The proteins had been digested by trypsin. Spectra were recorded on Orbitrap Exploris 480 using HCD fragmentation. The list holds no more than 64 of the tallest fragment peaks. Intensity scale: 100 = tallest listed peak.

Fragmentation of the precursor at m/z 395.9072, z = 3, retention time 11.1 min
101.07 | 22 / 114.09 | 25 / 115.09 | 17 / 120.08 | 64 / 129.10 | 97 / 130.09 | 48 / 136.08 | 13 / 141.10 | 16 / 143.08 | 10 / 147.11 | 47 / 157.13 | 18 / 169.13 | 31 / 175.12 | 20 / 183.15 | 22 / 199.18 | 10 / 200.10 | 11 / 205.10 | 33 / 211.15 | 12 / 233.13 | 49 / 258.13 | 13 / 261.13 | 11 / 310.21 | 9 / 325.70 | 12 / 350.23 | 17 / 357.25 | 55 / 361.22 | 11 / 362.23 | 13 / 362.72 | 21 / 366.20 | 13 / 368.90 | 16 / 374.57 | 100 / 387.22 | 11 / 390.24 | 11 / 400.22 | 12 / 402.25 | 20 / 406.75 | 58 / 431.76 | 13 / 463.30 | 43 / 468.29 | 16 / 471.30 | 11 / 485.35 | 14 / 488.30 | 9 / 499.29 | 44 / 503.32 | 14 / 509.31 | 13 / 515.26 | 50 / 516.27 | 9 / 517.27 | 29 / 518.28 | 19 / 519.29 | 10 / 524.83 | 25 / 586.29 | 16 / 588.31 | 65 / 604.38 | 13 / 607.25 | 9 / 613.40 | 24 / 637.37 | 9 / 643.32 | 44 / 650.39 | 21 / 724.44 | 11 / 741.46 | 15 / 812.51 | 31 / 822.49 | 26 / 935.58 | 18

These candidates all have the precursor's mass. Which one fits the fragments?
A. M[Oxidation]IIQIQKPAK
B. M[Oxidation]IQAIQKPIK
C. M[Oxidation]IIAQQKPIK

M[Oxidation]IIAQQKPIK, candidate C. In terms of matched b and y ions, the counts are 5 for A, 6 for B and 9 for C.

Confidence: 99%
Peaks accounted for: imm Q at 101.07, y1-H2O at 129.10, y1-NH3 at 130.09, y1 at 147.11, a2 at 233.13, b2 at 261.13, b3-CH4SO at 310.21, y3 at 357.25, y6-NH3^2+ at 362.72, parent-CH4SO^3+ at 374.57, y7^2+ at 406.75, y8^2+ at 463.30, y4 at 485.35, b5-CH4SO at 509.31, y5 at 613.40, b6-CH4SO at 637.37, y6-NH3 at 724.44, y6 at 741.46, y7 at 812.51
Another precursor seems to contribute: KAAEVVADQVR, 3+, precursor 395.89. Ions: y1 at 175.12, b4 at 400.22, y3 at 402.25, b5 at 499.29, y4 at 517.27, y5 at 588.31